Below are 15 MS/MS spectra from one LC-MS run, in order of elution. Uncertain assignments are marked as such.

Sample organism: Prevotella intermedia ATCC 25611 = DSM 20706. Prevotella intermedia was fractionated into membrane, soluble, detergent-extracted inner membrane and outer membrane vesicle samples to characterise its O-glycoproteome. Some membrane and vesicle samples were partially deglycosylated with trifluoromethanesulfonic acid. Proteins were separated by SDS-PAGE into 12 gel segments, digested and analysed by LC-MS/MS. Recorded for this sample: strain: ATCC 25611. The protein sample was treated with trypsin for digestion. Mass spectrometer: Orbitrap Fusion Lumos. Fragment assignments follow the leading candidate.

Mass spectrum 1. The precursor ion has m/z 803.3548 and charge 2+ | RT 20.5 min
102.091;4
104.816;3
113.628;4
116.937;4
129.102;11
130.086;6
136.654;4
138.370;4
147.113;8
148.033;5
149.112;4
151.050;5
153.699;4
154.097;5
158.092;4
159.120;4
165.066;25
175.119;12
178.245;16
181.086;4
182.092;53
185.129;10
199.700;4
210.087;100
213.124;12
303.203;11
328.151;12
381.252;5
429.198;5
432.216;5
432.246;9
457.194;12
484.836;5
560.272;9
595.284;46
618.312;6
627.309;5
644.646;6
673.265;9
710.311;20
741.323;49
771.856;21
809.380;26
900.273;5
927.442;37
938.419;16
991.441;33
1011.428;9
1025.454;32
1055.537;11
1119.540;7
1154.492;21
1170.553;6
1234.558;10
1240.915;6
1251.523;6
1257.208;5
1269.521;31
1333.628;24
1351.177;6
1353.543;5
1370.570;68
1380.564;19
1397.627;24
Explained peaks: none made
Plausible peptides: no peptide assigned
Precursor neutral mass: 1604.695 Da

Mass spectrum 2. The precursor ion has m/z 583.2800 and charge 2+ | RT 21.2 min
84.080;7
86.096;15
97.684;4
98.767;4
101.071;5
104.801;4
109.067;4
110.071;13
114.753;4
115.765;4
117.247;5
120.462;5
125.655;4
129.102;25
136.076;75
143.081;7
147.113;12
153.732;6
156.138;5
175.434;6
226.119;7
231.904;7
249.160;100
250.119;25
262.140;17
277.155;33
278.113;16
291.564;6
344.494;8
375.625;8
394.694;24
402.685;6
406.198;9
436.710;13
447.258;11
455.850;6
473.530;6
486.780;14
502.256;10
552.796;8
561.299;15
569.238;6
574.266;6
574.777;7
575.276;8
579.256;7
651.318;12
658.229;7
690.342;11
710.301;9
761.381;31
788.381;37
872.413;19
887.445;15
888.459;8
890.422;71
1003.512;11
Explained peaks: none made
Plausible peptides: unassigned
Precursor neutral mass: 1164.545 Da

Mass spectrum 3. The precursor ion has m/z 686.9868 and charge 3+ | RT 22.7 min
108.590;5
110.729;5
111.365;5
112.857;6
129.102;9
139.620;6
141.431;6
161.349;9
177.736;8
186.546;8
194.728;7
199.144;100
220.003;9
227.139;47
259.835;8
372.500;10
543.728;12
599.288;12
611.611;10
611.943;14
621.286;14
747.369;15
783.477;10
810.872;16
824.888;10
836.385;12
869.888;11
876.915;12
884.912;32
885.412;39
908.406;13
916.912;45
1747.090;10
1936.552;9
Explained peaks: none made
Plausible peptides: not identified
Precursor neutral mass: 2057.939 Da

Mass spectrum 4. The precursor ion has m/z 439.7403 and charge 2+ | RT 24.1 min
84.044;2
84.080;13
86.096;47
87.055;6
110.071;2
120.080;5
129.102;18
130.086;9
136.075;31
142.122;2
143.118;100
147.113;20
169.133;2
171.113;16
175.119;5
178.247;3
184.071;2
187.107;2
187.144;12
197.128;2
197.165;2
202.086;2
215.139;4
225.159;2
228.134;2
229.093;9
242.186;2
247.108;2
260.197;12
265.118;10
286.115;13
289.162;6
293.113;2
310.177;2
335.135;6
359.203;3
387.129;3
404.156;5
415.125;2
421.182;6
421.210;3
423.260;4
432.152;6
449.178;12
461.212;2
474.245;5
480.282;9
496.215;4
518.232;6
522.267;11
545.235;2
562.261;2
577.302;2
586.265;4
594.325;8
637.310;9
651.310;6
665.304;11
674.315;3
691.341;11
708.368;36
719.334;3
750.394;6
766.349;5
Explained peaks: 84.08 [immonium K-NH3], 86.10 [immonium L/I], 87.06 [immonium N], 129.10 [y1-H2O], 130.09 [y1-NH3], 136.08 [immonium Y], 143.12 [a2], 147.11 [y1], 171.11 [b2], 228.13 [internal LN], 229.09 [internal NN], 242.19 [y2-H2O], 260.20 [y2], 286.12 [internal NNG], 335.14 [internal NGY], 423.26 [y3], 449.18 [internal NNGY], 480.28 [y4], 577.30 [y5-NH3], 594.33 [y5], 691.34 [y6-NH3], 708.37 [y6]
Plausible peptides:
1. GLNNGYIK	98%
Chemical formula: C39H63N11O12
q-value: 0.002
Precursor neutral mass: 877.466 Da
Order not fixed by the main ion series: G1-L2
Probable second peptide in the scan: ITFGGDNR, charge 2, m/z 440.22; its peaks: 175.12 [y1], 215.14 [b2], 289.16 [y2], 461.21 [y4], 518.23 [y5], 665.30 [y6], 766.35 [y7]

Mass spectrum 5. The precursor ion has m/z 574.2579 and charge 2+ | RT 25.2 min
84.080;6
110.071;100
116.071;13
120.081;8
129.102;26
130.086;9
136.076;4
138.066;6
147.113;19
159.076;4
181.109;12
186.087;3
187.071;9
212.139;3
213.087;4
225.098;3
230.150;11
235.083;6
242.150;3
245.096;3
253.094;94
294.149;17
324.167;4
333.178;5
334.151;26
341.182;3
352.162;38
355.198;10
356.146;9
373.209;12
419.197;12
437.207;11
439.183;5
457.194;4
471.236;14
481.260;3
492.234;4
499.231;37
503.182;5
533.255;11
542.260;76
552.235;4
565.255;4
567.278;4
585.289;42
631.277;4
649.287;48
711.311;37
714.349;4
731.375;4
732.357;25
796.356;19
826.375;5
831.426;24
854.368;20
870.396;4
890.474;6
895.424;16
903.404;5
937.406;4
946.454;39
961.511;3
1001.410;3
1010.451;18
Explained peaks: none made
Plausible peptides: not identified
Precursor neutral mass: 1146.501 Da

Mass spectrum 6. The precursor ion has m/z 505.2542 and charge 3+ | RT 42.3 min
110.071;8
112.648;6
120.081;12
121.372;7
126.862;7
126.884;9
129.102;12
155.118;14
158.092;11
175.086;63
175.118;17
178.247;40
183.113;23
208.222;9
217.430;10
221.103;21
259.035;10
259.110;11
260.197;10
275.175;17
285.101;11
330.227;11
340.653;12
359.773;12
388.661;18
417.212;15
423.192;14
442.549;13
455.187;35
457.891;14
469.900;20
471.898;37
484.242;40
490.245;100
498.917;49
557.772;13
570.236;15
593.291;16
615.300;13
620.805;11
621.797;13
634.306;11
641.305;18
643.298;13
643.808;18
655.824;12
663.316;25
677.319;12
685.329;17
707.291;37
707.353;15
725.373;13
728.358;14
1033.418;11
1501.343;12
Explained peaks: none made
Plausible peptides: unknown
Precursor neutral mass: 1512.741 Da

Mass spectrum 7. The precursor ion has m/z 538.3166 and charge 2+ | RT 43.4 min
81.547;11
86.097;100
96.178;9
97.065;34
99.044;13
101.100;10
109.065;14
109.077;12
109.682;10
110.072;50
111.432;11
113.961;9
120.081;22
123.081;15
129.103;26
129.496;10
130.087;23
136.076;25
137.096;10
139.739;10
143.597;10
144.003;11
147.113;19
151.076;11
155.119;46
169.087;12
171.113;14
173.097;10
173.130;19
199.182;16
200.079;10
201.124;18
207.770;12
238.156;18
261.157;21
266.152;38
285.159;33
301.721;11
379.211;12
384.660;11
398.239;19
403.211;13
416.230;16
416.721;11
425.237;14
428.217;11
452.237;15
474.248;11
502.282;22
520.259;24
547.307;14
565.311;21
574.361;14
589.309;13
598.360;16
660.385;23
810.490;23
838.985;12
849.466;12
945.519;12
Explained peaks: none made
Plausible peptides: no confident match
Precursor neutral mass: 1074.619 Da

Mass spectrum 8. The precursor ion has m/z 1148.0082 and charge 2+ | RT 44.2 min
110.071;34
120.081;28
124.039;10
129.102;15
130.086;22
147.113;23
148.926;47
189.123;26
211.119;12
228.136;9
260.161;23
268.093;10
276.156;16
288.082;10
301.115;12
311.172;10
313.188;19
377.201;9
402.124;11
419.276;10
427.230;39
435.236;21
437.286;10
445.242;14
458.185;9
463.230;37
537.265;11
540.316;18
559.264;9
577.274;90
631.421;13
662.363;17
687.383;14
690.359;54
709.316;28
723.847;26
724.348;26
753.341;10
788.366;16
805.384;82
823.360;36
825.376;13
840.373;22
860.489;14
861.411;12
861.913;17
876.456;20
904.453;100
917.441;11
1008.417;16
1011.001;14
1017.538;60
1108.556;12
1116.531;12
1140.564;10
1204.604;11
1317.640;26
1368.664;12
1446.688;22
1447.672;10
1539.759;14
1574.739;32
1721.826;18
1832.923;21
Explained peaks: none made
Plausible peptides: none found
Precursor neutral mass: 2294.002 Da

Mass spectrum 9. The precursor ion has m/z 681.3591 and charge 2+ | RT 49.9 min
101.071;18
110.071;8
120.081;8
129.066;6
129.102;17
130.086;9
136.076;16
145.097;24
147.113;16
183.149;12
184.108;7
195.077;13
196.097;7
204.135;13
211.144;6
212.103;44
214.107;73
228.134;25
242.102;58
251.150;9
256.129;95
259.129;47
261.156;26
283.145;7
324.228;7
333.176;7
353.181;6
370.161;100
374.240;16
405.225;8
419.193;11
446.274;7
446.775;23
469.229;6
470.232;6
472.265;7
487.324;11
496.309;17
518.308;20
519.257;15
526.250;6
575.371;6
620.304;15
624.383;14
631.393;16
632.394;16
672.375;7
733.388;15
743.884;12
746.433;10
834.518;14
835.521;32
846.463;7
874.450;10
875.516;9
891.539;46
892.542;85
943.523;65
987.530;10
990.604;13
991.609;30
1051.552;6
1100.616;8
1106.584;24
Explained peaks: none made
Plausible peptides: unassigned
Precursor neutral mass: 1360.704 Da

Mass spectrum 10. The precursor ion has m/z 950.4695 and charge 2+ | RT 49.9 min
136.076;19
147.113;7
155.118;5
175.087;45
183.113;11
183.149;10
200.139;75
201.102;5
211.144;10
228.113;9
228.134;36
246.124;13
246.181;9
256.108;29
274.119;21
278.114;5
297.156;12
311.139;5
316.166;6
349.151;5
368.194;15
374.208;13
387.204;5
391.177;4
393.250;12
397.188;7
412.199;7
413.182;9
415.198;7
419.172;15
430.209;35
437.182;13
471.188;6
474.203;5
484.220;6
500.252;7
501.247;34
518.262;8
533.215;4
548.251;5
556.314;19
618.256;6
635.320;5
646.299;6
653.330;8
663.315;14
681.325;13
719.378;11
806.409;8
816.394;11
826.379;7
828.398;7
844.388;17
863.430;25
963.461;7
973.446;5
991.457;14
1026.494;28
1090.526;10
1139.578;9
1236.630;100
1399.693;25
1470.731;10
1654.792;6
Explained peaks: none made
Plausible peptides: no reliable match
Precursor neutral mass: 1898.924 Da

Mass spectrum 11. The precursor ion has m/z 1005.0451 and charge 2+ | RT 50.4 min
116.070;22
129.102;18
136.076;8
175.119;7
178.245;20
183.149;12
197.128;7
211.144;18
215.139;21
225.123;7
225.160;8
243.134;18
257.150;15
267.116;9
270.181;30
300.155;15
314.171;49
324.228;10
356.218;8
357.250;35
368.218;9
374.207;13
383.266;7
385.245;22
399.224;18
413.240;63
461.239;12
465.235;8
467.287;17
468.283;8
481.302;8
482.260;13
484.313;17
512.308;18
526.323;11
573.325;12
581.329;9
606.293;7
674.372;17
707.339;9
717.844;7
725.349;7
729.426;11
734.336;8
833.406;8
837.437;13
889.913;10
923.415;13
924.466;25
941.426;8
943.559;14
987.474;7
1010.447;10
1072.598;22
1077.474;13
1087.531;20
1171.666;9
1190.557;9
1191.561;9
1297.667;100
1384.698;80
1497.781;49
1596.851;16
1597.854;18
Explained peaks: none made
Plausible peptides: no reliable match
Precursor neutral mass: 2008.076 Da

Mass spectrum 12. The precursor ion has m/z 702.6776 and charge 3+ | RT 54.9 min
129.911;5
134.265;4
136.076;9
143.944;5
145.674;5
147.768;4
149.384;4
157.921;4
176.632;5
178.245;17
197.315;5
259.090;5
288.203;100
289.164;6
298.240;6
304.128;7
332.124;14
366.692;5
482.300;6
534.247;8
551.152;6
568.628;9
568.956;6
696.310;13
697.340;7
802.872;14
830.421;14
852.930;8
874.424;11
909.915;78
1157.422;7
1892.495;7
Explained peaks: none made
Plausible peptides: unassigned
Precursor neutral mass: 2105.011 Da

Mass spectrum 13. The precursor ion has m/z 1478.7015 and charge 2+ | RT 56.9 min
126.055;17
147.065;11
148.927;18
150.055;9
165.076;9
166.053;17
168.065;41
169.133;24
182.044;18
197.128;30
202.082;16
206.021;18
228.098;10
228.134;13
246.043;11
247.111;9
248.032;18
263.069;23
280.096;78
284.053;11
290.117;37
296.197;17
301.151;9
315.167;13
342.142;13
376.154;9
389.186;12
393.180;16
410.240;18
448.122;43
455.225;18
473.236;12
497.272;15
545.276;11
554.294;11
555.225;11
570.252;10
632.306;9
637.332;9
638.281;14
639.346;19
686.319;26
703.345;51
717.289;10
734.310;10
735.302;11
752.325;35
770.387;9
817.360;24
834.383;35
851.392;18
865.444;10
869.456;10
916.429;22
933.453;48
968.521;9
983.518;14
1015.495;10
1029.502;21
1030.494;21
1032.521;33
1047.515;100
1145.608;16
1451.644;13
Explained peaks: none made
Plausible peptides: none found
Precursor neutral mass: 2955.388 Da

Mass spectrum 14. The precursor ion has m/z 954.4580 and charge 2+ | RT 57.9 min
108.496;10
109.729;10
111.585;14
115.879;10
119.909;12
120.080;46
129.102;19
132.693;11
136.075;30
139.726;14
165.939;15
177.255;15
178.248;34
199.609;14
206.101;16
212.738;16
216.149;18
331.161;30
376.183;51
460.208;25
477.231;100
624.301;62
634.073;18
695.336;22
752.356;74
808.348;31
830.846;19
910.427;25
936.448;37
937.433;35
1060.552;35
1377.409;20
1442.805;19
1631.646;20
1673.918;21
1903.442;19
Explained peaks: none made
Plausible peptides: unidentified
Precursor neutral mass: 1906.901 Da

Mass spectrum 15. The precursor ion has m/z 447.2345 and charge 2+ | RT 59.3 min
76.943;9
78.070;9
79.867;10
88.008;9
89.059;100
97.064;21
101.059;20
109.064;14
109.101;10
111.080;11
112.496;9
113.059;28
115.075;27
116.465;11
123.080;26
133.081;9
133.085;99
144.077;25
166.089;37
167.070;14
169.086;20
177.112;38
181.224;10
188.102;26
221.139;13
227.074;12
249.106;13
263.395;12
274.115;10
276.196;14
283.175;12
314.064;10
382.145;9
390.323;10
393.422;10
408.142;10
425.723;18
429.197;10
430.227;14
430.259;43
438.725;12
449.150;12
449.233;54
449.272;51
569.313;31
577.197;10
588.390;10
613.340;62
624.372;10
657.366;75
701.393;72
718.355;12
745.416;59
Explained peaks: none made
Plausible peptides: not identified
Precursor neutral mass: 892.454 Da